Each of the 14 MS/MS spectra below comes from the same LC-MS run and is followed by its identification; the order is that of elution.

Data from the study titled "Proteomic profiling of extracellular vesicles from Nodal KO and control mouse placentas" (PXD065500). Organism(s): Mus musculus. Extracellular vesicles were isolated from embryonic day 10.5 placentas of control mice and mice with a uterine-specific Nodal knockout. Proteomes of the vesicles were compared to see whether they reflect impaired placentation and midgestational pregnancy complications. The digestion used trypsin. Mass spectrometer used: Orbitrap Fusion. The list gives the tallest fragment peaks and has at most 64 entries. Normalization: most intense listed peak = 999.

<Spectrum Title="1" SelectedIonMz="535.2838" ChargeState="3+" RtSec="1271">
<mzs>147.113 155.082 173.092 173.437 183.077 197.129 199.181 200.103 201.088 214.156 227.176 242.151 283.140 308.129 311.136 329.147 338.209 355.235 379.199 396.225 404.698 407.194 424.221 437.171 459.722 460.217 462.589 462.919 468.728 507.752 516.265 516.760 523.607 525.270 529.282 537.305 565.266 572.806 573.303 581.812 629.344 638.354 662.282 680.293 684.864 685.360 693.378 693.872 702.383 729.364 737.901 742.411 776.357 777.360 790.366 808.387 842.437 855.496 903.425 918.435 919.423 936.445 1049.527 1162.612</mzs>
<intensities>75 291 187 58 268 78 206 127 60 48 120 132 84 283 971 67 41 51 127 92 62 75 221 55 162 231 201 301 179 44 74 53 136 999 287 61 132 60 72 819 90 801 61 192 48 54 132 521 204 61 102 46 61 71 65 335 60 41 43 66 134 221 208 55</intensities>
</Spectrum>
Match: EAQLIIQKDKEC[+58.0055]K
Estimated confidence: high, 90%
Runners-up: none found
Peak identities: 147.113 (y_1) | 308.129 (y_2) | 437.171 (y_3) | 565.266 (y_4) | 283.140 (y_4(2+)) | 680.293 (y_5) | 808.387 (y_6) | 404.698 (y_6(2+)) | 936.445 (y_7) | 468.728 (y_7(2+)) | 1049.527 (y_8) | 525.270 (y_8(2+)) | 1162.612 (y_9) | 581.812 (y_9(2+)) | 638.354 (y_10(2+)) | 702.383 (y_11(2+)) | 737.901 (y_12(2+)) | 201.088 (b_2) | 329.147 (b_3) | 729.364 (b_12(2+)) | 662.282 (y_5-18) | 918.435 (y_7-18) | 919.423 (y_7-17) | 459.722 (y_7-18(2+)) | 460.217 (y_7-17(2+)) | 516.265 (y_8-18(2+)) | 516.760 (y_8-17(2+)) | 572.806 (y_9-18(2+)) | 573.303 (y_9-17(2+)) | 629.344 (y_10-18(2+)) | 693.378 (y_11-18(2+)) | 693.872 (y_11-17(2+)) | 183.077 (b_2-18) | 311.136 (b_3-18) | 424.221 (b_4-18) | 537.305 (b_5-18) | 173.092 (a_2) | 529.282 (parent-18(3+)) | 199.181 (internal LI-28) | 200.103 (internal AQ) | 214.156 (internal QL-28) | 227.176 (internal LI) | 242.151 (internal QL) | 355.235 (internal QLI)

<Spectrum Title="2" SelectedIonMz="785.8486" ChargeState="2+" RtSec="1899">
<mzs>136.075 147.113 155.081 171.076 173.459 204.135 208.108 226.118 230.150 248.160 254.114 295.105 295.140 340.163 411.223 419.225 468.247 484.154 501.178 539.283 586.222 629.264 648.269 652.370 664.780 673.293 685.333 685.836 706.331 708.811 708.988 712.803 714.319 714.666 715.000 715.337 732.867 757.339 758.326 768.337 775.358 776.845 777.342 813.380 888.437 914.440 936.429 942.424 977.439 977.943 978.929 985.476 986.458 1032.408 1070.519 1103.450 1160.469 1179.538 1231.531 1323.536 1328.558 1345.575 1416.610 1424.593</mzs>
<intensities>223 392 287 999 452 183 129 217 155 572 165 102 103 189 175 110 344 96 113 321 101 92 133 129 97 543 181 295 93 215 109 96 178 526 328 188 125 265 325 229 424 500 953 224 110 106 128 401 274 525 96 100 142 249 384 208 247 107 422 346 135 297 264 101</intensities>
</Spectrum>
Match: GPANC[+58.0055]KEC[+58.0055]IAGYTK
Estimated confidence: high, 90%
Runners-up: none found
Peak identities: 147.113 (y_1) | 248.160 (y_2) | 411.223 (y_3) | 468.247 (y_4) | 539.283 (y_5) | 652.370 (y_6) | 813.380 (y_7) | 942.424 (y_8) | 1070.519 (y_9) | 1231.531 (y_10) | 1345.575 (y_11) | 673.293 (y_11(2+)) | 1416.610 (y_12) | 708.811 (y_12(2+)) | 757.339 (y_13(2+)) | 155.081 (b_2) | 226.118 (b_3) | 340.163 (b_4) | 501.178 (b_5) | 629.264 (b_6) | 1032.408 (b_9) | 1103.450 (b_10) | 1160.469 (b_11) | 1323.536 (b_12) | 1424.593 (b_13) | 712.803 (b_13(2+)) | 230.150 (y_2-18) | 1328.558 (y_11-17) | 664.780 (y_11-17(2+)) | 208.108 (b_3-18) | 484.154 (b_5-17) | 776.845 (parent-18(2+)) | 777.342 (parent-17(2+)) | 136.075 (Imm-Y)

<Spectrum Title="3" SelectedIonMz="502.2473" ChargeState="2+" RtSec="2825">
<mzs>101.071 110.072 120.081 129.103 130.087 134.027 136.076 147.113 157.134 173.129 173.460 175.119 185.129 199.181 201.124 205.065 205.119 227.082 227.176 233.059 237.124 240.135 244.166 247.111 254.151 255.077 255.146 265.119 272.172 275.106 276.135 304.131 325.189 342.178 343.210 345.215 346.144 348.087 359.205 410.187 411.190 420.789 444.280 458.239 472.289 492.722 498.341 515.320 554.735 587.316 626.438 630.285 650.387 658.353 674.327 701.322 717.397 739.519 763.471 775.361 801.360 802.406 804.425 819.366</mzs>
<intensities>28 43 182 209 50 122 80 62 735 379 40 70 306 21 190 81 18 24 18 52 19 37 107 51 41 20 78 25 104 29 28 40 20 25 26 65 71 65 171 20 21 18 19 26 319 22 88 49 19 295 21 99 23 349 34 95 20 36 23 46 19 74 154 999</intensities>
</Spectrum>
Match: ALC[+58.0055]ADLSPR
Estimated confidence: high, 90%
Runners-up: none found
Peak identities: 175.119 (y_1) | 272.172 (y_2) | 359.205 (y_3) | 472.289 (y_4) | 587.316 (y_5) | 658.353 (y_6) | 819.366 (y_7) | 410.187 (y_7(2+)) | 185.129 (b_2) | 346.144 (b_3) | 255.146 (y_2-17) | 342.178 (y_3-17) | 801.360 (y_7-18) | 157.134 (a_2) | 173.129 (internal LS-28) | 201.124 (internal LS) | 205.065 (internal C[+58.0055]A-28) | 233.059 (internal C[+58.0055]A) | 247.111 (internal LC[+58.0055]-28) | 275.106 (internal LC[+58.0055]) | 348.087 (internal C[+58.0055]AD)

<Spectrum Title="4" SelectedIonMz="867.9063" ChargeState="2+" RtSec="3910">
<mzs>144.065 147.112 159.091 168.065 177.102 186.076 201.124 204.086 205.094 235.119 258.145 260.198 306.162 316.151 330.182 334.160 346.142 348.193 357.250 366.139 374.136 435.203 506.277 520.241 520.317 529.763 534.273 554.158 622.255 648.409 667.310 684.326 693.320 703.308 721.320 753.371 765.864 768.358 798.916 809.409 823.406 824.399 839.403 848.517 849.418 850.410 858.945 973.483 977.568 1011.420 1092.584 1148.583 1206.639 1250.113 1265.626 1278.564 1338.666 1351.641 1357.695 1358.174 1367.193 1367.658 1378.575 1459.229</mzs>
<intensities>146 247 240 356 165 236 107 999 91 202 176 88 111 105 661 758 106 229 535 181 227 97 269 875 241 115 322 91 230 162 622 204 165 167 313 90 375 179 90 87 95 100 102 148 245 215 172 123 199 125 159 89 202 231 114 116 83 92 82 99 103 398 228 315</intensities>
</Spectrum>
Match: GFYC[+58.0055]NDESIKYPLK
Estimated confidence: high, 90%
Runners-up: none found
Peak identities: 147.112 (y_1) | 260.198 (y_2) | 357.250 (y_3) | 520.317 (y_4) | 648.409 (y_5) | 848.517 (y_7) | 977.568 (y_8) | 1092.584 (y_9) | 1206.639 (y_10) | 1367.658 (y_11) | 684.326 (y_11(2+)) | 765.864 (y_12(2+)) | 839.403 (y_13(2+)) | 205.094 (b_2) | 1378.575 (b_11) | 177.102 (a_2) | 554.158 (internal YC[+58.0055]ND)

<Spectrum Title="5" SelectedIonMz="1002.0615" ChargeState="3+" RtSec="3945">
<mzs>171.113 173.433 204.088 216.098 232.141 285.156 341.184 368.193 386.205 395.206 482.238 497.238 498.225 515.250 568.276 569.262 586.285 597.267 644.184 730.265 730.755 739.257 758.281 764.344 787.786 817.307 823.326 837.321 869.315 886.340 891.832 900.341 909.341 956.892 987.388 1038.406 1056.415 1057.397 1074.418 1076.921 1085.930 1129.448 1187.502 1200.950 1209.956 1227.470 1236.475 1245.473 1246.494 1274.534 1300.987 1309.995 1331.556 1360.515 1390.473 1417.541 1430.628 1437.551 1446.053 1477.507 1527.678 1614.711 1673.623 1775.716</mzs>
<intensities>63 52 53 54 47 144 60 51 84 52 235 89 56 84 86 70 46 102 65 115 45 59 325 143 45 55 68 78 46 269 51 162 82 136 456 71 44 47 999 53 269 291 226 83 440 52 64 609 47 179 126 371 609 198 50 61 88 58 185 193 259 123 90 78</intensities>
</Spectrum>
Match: LGNTEAC[+58.0055]SPC[+58.0055]HC[+58.0055]SPVGSLSTQC[+58.0055]DSYGR
Estimated confidence: high, 90%
Runners-up: none found
Peak identities: 232.141 (y_2) | 395.206 (y_3) | 482.238 (y_4) | 597.267 (y_5) | 758.281 (y_6) | 886.340 (y_7) | 987.388 (y_8) | 1074.418 (y_9) | 1187.502 (y_10) | 1274.534 (y_11) | 1331.556 (y_12) | 1430.628 (y_13) | 1527.678 (y_14) | 764.344 (y_14(2+)) | 1614.711 (y_15) | 1775.716 (y_16) | 956.892 (y_17(2+)) | 1085.930 (y_19(2+)) | 1129.448 (y_20(2+)) | 1209.956 (y_21(2+)) | 1245.473 (y_22(2+)) | 1309.995 (y_23(2+)) | 1360.515 (y_24(2+)) | 1417.541 (y_25(2+)) | 1446.053 (y_26(2+)) | 171.113 (b_2) | 285.156 (b_3) | 386.205 (b_4) | 515.250 (b_5) | 586.285 (b_6) | 1390.473 (b_12) | 1477.507 (b_13) | 739.257 (b_13(2+)) | 787.786 (b_14(2+)) | 1673.623 (b_15) | 837.321 (b_15(2+)) | 909.341 (b_17(2+)) | 869.315 (y_7-17) | 1056.415 (y_9-18) | 1057.397 (y_9-17) | 1076.921 (y_19-18(2+)) | 1200.950 (y_21-18(2+)) | 1236.475 (y_22-18(2+)) | 1300.987 (y_23-18(2+)) | 368.193 (b_4-18) | 497.238 (b_5-18) | 498.225 (b_5-17) | 568.276 (b_6-18) | 569.262 (b_6-17) | 817.307 (b_8-17) | 900.341 (b_17-18(2+)) | 216.098 (internal NT) | 341.184 (internal SPVG) | 644.184 (internal PC[+58.0055]HC[+58.0055]S)

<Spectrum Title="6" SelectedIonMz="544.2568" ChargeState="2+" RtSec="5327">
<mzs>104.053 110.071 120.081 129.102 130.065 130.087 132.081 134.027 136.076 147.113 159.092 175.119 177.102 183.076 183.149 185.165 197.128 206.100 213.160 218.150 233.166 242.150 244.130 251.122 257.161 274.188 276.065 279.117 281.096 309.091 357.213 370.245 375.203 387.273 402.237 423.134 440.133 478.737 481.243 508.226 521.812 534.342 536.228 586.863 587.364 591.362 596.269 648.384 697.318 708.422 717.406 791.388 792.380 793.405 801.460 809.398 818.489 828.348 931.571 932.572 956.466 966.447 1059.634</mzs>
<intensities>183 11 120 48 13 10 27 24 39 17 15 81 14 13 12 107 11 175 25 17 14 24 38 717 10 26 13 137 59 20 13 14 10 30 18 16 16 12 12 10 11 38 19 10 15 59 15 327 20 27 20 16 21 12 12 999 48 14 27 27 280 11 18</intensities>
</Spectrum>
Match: MFC[+58.0055]GGFLVR
Estimated confidence: high, 90%
Runners-up: none found
Peak identities: 175.119 (y_1) | 274.188 (y_2) | 387.273 (y_3) | 534.342 (y_4) | 591.362 (y_5) | 648.384 (y_6) | 809.398 (y_7) | 956.466 (y_8) | 478.737 (y_8(2+)) | 279.117 (b_2) | 440.133 (b_3) | 257.161 (y_2-17) | 370.245 (y_3-17) | 792.380 (y_7-17) | 251.122 (a_2) | 185.165 (internal LV-28) | 213.160 (internal LV) | 276.065 (internal C[+58.0055]GG) | 281.096 (internal FC[+58.0055]-28) | 309.091 (internal FC[+58.0055]) | 375.203 (internal GGFL) | 423.134 (internal FC[+58.0055]GG) | 104.053 (Imm-M) | 120.081 (Imm-F)

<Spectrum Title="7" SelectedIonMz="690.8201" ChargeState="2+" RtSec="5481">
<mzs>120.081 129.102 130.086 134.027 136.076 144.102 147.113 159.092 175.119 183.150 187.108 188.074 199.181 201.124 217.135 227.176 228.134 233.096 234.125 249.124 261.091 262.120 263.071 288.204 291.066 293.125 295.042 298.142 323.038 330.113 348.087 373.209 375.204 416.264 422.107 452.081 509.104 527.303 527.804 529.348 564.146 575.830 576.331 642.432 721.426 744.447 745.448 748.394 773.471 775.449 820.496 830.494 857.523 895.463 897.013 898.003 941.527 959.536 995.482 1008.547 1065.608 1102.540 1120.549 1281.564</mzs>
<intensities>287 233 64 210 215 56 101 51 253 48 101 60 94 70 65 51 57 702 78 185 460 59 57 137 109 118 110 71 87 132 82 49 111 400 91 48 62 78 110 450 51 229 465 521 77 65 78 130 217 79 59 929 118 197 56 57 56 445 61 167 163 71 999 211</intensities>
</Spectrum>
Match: VC[+58.0055]C[+58.0055]EGMLIQLR
Estimated confidence: high, 90%
Runners-up: none found
Peak identities: 175.119 (y_1) | 288.204 (y_2) | 416.264 (y_3) | 529.348 (y_4) | 642.432 (y_5) | 773.471 (y_6) | 830.494 (y_7) | 959.536 (y_8) | 1120.549 (y_9) | 1281.564 (y_10) | 261.091 (b_2) | 422.107 (b_3) | 941.527 (y_8-18) | 1102.540 (y_9-18) | 233.096 (a_2) | 199.181 (internal LI-28) | 227.176 (internal LI) | 263.071 (internal C[+58.0055]E-28) | 291.066 (internal C[+58.0055]E) | 295.042 (internal C[+58.0055]C[+58.0055]-28) | 323.038 (internal C[+58.0055]C[+58.0055]) | 348.087 (internal C[+58.0055]EG) | 452.081 (internal C[+58.0055]C[+58.0055]E) | 509.104 (internal C[+58.0055]C[+58.0055]EG)

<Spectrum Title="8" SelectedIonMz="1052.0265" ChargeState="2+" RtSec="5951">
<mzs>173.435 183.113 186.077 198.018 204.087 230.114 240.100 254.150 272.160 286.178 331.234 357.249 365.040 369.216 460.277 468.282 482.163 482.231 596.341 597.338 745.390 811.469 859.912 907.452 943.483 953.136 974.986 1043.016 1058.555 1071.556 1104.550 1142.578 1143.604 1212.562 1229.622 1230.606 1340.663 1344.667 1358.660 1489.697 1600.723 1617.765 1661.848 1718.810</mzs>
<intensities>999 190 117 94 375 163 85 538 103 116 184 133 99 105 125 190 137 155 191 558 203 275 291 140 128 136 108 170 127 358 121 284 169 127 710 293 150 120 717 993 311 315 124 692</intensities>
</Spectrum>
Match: VTALTQMESAC[+58.0055]VTIHEALK
Estimated confidence: high, 90%
Runners-up: none found
Peak identities: 331.234 (y_3) | 460.277 (y_4) | 597.338 (y_5) | 811.469 (y_7) | 1071.556 (y_9) | 1142.578 (y_10) | 1229.622 (y_11) | 1358.660 (y_12) | 1489.697 (y_13) | 1617.765 (y_14) | 1718.810 (y_15) | 859.912 (y_15(2+)) | 272.160 (b_3) | 745.390 (b_7) | 1340.663 (y_12-18) | 1600.723 (y_14-17) | 907.452 (y_16-18(2+)) | 183.113 (b_2-18) | 254.150 (b_3-18) | 468.282 (b_5-18) | 596.341 (b_6-18) | 1043.016 (parent-18(2+)) | 230.114 (internal TQ) | 286.178 (internal TAL) | 1230.606 (y_11 M+1)

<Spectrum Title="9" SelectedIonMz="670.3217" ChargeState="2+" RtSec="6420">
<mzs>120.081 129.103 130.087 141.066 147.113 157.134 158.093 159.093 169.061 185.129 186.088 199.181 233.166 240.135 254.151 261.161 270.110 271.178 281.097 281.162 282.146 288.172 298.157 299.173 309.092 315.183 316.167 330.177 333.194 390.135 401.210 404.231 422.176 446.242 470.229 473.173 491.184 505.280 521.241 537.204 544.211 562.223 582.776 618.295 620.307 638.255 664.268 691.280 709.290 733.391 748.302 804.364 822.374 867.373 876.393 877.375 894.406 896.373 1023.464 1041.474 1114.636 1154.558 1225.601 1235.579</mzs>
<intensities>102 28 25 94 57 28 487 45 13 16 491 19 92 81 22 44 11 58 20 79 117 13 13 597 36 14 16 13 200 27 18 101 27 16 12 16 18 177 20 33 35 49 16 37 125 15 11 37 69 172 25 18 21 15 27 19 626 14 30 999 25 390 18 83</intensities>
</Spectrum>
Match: NALFC[+58.0055]LDTAWK
Estimated confidence: high, 90%
Runners-up: none found
Peak identities: 147.113 (y_1) | 333.194 (y_2) | 404.231 (y_3) | 505.280 (y_4) | 620.307 (y_5) | 733.391 (y_6) | 894.406 (y_7) | 1041.474 (y_8) | 521.241 (y_8(2+)) | 1154.558 (y_9) | 1225.601 (y_10) | 186.088 (b_2) | 299.173 (b_3) | 446.242 (b_4) | 129.103 (y_1-18) | 130.087 (y_1-17) | 315.183 (y_2-18) | 316.167 (y_2-17) | 876.393 (y_7-18) | 877.375 (y_7-17) | 1023.464 (y_8-18) | 169.061 (b_2-17) | 281.162 (b_3-18) | 282.146 (b_3-17) | 158.093 (a_2) | 271.178 (a_3) | 157.134 (internal AL-28) | 185.129 (internal AL) | 233.166 (internal LF-28) | 261.161 (internal LF) | 281.097 (internal FC[+58.0055]-28) | 309.092 (internal FC[+58.0055]) | 390.135 (internal C[+58.0055]LD) | 401.210 (internal LDTA) | 422.176 (internal LFC[+58.0055]) | 491.184 (internal C[+58.0055]LDT) | 537.204 (internal FC[+58.0055]LD) | 120.081 (Imm-F) | 159.093 (Imm-W)

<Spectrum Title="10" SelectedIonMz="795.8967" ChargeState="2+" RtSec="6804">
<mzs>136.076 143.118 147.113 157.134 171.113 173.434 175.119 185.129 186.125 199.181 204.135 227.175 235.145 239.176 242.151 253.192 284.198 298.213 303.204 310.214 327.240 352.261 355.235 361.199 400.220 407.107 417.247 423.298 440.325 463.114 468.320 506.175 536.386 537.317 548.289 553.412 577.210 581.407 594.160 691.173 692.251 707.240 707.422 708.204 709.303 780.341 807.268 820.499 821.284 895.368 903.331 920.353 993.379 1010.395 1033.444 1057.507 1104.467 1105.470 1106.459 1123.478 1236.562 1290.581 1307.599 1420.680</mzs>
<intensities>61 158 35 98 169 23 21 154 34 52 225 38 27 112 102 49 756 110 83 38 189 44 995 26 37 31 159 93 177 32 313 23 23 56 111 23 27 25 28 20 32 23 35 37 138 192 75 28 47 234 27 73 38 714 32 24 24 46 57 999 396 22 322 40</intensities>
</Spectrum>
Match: GIIAILDDAC[+58.0055]MNVGK
Estimated confidence: high, 90%
Runners-up: none found
Peak identities: 147.113 (y_1) | 204.135 (y_2) | 303.204 (y_3) | 417.247 (y_4) | 548.289 (y_5) | 709.303 (y_6) | 780.341 (y_7) | 895.368 (y_8) | 1010.395 (y_9) | 1123.478 (y_10) | 1236.562 (y_11) | 1307.599 (y_12) | 1420.680 (y_13) | 171.113 (b_2) | 284.198 (b_3) | 355.235 (b_4) | 468.320 (b_5) | 581.407 (b_6) | 186.125 (y_2-18) | 400.220 (y_4-17) | 1105.470 (y_10-18) | 1106.459 (y_10-17) | 1290.581 (y_12-17) | 143.118 (a_2) | 327.240 (a_4) | 440.325 (a_5) | 553.412 (a_6) | 157.134 (internal IA-28) | 185.129 (internal IA) | 199.181 (internal II-28) | 227.175 (internal II) | 298.213 (internal IIA) | 407.107 (internal C[+58.0055]MN) | 463.114 (internal DDAC[+58.0055]) | 506.175 (internal C[+58.0055]MNV)

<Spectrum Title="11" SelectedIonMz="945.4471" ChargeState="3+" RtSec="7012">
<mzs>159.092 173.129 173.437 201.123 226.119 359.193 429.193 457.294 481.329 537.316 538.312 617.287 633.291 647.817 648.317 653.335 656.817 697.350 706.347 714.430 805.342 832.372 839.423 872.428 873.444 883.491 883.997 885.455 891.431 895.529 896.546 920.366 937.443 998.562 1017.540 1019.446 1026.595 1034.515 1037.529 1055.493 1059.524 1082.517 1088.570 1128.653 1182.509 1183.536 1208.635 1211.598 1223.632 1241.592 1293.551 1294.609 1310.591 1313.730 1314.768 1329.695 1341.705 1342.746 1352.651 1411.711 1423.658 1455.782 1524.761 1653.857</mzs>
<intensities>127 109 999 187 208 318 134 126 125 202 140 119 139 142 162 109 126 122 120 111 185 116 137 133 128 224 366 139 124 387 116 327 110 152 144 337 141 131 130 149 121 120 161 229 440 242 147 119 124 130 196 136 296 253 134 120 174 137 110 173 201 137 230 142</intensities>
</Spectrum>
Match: VRDGPQWTDGVTVLQYVDGDLC[+58.0055]PDK
Estimated confidence: high, 90%
Runners-up: none found
Peak identities: 359.193 (y_3) | 633.291 (y_5) | 805.342 (y_7) | 920.366 (y_8) | 1019.446 (y_9) | 1182.509 (y_10) | 1310.591 (y_11) | 1423.658 (y_12) | 653.335 (b_6) | 839.423 (b_7) | 1055.493 (b_9) | 1211.598 (b_11) | 656.817 (b_12(2+)) | 1411.711 (b_13) | 706.347 (b_13(2+)) | 1524.761 (b_14) | 1293.551 (y_11-17) | 1082.517 (y_19-18(2+)) | 1294.609 (b_12-18) | 647.817 (b_12-18(2+)) | 648.317 (b_12-17(2+)) | 697.350 (b_13-18(2+)) | 159.092 (Imm-W)

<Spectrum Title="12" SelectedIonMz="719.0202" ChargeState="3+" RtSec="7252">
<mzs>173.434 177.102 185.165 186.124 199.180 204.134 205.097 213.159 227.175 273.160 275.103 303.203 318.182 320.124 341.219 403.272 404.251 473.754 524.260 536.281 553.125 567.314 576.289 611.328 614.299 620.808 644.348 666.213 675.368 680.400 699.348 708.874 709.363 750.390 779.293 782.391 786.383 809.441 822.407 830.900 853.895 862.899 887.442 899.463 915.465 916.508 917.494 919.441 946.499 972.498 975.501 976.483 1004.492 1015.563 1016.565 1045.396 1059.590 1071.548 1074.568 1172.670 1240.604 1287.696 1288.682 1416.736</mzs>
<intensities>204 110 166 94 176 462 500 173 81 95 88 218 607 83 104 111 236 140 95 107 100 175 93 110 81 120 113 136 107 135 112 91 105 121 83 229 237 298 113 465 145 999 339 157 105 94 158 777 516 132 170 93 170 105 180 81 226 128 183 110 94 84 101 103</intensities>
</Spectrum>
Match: FGIIC[+58.0055]M[+15.9949]EDLIHEIYTVGK
Estimated confidence: high, 90%
Runners-up: none found
Peak identities: 204.134 (y_2) | 303.203 (y_3) | 404.251 (y_4) | 567.314 (y_5) | 680.400 (y_6) | 809.441 (y_7) | 946.499 (y_8) | 473.754 (y_8(2+)) | 1059.590 (y_9) | 1172.670 (y_10) | 1287.696 (y_11) | 644.348 (y_11(2+)) | 1416.736 (y_12) | 708.874 (y_12(2+)) | 782.391 (y_13(2+)) | 862.899 (y_14(2+)) | 919.441 (y_15(2+)) | 1004.492 (y_17(2+)) | 205.097 (b_2) | 318.182 (b_3) | 186.124 (y_2-18) | 750.390 (y_13-64(2+)) | 830.900 (y_14-64(2+)) | 853.895 (y_14-18(2+)) | 887.442 (y_15-64(2+)) | 972.498 (y_17-64(2+)) | 177.102 (a_2) | 199.180 (internal II-28) | 227.175 (internal II) | 275.103 (internal IC[+58.0055]) | 553.125 (internal C[+58.0055]M[+15.9949]ED) | 709.363 (y_12(2+) M+1) | 1288.682 (y_11 M+1)

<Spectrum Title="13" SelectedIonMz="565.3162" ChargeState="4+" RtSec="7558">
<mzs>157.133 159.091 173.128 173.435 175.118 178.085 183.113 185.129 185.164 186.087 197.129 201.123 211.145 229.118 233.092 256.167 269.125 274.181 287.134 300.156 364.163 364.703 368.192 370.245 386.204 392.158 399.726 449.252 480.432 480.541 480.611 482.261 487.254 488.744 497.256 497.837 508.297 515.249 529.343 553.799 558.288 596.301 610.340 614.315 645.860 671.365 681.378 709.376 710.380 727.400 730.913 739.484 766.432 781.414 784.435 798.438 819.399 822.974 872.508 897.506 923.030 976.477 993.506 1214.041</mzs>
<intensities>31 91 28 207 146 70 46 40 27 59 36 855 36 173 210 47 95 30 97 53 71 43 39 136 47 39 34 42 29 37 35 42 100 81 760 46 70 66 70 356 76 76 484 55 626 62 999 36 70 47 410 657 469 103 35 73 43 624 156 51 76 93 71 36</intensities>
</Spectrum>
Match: DIANTVLAVAALLPAC[+58.0055]RPHVR
Estimated confidence: high, 90%
Runners-up: none found
Peak identities: 175.118 (y_1) | 508.297 (y_4) | 993.506 (y_8) | 497.256 (y_8(2+)) | 553.799 (y_9(2+)) | 610.340 (y_10(2+)) | 645.860 (y_11(2+)) | 681.378 (y_12(2+)) | 730.913 (y_13(2+)) | 766.432 (y_14(2+)) | 822.974 (y_15(2+)) | 872.508 (y_16(2+)) | 923.030 (y_17(2+)) | 229.118 (b_2) | 300.156 (b_3) | 515.249 (b_5) | 614.315 (b_6) | 727.400 (b_7) | 798.438 (b_8) | 897.506 (b_9) | 976.477 (y_8-17) | 488.744 (y_8-17(2+)) | 596.301 (b_6-18) | 710.380 (b_7-17) | 781.414 (b_8-17) | 201.123 (a_2) | 487.254 (a_5) | 157.133 (internal IA-28) | 185.129 (internal IA) | 186.087 (internal AN) | 211.145 (internal LP) | 256.167 (internal AAL) | 269.125 (internal ANT-18) | 287.134 (internal ANT) | 386.204 (internal ANTV)

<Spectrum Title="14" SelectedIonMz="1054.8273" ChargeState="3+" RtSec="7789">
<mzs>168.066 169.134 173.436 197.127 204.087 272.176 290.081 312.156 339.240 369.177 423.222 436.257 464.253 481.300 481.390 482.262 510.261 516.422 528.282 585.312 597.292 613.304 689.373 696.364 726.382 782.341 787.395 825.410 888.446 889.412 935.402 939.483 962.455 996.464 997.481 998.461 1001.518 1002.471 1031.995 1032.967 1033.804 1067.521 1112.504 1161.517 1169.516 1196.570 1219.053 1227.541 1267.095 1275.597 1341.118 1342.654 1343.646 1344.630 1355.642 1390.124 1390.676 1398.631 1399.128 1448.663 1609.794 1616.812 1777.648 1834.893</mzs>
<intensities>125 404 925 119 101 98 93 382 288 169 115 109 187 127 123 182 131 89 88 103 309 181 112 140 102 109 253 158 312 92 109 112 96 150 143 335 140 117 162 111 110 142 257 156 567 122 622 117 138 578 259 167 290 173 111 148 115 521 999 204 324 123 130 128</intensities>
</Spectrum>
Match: LGPVDMLVNC[+58.0055]AGTSMSGKFEELEVSSFEK
Estimated confidence: high, 90%
Runners-up: none found
Peak identities: 423.222 (y_3) | 510.261 (y_4) | 597.292 (y_5) | 696.364 (y_6) | 825.410 (y_7) | 1067.521 (y_9) | 1196.570 (y_10) | 1343.646 (y_11) | 996.464 (y_18(2+)) | 1031.995 (y_19(2+)) | 1112.504 (y_20(2+)) | 1219.053 (y_22(2+)) | 1275.597 (y_23(2+)) | 1341.118 (y_24(2+)) | 1398.631 (y_25(2+)) | 482.262 (b_5) | 613.304 (b_6) | 726.382 (b_7) | 939.483 (b_9) | 1169.516 (b_22(2+)) | 1267.095 (y_23-17(2+)) | 1390.124 (y_25-17(2+)) | 464.253 (b_5-18) | 585.312 (a_6) | 169.134 (internal PV-28) | 197.127 (internal PV) | 290.081 (internal C[+58.0055]AG) | 312.156 (internal PVD) | 369.177 (internal GPVD) | 1344.630 (y_11 M+1) | 1399.128 (y_25(2+) M+1)